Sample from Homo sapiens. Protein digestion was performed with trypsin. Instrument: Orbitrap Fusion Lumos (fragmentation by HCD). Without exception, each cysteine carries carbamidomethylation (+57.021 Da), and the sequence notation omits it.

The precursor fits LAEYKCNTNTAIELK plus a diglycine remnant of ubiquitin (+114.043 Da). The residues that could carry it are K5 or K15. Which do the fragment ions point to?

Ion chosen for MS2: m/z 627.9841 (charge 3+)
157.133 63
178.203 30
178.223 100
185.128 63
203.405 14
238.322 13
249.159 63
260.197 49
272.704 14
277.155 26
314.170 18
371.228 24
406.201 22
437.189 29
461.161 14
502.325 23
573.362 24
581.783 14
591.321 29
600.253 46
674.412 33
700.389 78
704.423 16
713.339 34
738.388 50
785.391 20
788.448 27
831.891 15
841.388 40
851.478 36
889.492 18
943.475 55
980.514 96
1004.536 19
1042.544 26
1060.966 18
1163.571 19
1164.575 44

y2 at 260.197, y5 at 573.362 and y6 at 674.412 can be explained by K5 but not by K15. The modification sits at K5, so the peptide is LAEYK(+114.04)CNTNTAIELK.

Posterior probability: 0.99
Labelled peaks: y2 +LK (260.20), y4 +IE (502.33), y5 +A (573.36), y6 +T (674.41), y7 +N (788.45), y8 +T (889.49), y10 +CN (1163.57), b2 +LA (185.13), b3 +E (314.17), y3-H2O (371.23), a2 (157.13)